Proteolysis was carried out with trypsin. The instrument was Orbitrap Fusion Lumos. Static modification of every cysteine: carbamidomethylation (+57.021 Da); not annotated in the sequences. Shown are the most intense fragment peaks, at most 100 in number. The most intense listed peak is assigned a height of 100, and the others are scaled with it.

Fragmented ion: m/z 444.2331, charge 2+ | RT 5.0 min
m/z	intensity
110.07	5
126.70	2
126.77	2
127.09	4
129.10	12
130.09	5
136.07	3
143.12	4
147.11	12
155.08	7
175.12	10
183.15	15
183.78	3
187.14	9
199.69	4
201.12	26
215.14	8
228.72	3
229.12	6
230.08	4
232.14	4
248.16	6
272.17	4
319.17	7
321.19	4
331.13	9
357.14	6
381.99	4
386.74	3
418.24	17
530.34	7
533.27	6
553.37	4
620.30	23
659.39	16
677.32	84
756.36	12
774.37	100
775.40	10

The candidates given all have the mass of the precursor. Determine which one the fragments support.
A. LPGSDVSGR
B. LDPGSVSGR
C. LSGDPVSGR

Candidate A. The number of matched b and y ions is 8 for A, 6 for B and 6 for C.

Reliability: very strong, 99%
Labelled peaks: 127.09: int. PG-CO, 155.08: int. PG, 175.12: y1, 183.15: a2, 232.14: y2, 319.17: y3, 357.14: int. PGSD, 418.24: y4, 533.27: y5, 620.30: y6, 677.32: y7, 756.36: y8-H2O, 774.37: y8